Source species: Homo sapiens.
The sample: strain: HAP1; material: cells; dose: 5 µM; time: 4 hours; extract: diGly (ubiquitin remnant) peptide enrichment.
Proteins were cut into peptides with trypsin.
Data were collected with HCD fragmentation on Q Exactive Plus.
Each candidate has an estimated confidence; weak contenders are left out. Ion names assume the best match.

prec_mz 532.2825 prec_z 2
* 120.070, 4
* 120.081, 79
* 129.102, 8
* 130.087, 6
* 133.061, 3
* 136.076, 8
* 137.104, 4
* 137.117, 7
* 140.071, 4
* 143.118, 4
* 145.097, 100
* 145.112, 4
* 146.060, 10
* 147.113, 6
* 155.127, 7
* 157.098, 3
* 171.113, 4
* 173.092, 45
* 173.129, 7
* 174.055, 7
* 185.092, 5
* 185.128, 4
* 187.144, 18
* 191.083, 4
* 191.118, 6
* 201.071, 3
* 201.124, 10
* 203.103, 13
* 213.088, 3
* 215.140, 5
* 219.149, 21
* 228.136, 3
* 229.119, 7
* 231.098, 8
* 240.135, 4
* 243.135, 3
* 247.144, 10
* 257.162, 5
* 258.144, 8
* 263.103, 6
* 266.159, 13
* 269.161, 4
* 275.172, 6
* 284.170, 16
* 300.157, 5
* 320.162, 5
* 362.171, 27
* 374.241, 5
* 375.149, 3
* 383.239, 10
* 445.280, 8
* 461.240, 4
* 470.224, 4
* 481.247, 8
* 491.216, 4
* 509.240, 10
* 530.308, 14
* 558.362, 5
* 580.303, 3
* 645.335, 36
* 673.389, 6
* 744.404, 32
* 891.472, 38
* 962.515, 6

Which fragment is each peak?
m/z 155.127: y1 +K(+8)
m/z 284.170: y2 +E
m/z 383.239: y3 +V
m/z 530.308: y4 +F
m/z 645.335: y5 +D
m/z 744.404: y6 +V
m/z 891.472: y7 +F
m/z 962.515: y8 +A
m/z 173.092: b2 +TA
m/z 320.162: b3 +F
m/z 137.117: y1-18
m/z 266.159: y2-18
m/z 145.097: a2
m/z 201.124: int VE-28
m/z 219.149: int FV-28
m/z 229.119: int VE
m/z 247.144: int FV
m/z 263.103: int DF
m/z 362.171: int FVD
m/z 461.240: int VDFV
m/z 491.216: int DFVE
m/z 509.240: int FVDF
m/z 120.081: F immonium

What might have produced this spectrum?
TAFVDFVEK(+8) (0.99)